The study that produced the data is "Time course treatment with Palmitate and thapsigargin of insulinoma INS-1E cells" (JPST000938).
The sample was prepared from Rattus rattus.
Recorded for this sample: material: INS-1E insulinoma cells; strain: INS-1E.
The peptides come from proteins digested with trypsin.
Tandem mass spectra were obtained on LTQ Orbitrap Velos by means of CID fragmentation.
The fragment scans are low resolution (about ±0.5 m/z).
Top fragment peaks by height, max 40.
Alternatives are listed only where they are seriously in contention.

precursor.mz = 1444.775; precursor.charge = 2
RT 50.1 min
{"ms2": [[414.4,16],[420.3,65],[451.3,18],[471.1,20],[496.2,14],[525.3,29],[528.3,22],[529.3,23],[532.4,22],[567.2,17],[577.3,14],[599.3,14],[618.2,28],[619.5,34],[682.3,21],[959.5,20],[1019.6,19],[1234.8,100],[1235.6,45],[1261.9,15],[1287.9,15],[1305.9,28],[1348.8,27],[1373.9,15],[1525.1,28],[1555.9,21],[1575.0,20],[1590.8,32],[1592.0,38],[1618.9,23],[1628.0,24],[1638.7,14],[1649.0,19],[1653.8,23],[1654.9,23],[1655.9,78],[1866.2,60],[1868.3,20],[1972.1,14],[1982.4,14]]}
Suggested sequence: (+304.21)-DM(+15.99)DLIDVNEAFAPQFLAVQK(+304.21) - 0.90
Modifications: an iTRAQ 8-plex tag on the N-terminus, oxidation on M2 and an iTRAQ 8-plex tag on K20
Calculated mass: 2887.5251 Da
Bonds covered: 7 of 19
Protein match: 3-ketoacyl-CoA thiolase, mitochondrial (Acaa2, P13437)
Protein positions: 313-332
Observed mass: 2887.535 Da
Stretches of unproven order: L4-D6, V7-F11, P13-Q19
Annotated peaks: b1 at 420.3; y1 at 451.3; b2 at 567.2; b3 at 682.3; y8 at 1234.8; y8 M+1 at 1235.6; y9-H2O at 1287.9; y9 at 1305.9; b9-NH3 at 1348.8; b12 at 1654.9; y14 at 1866.2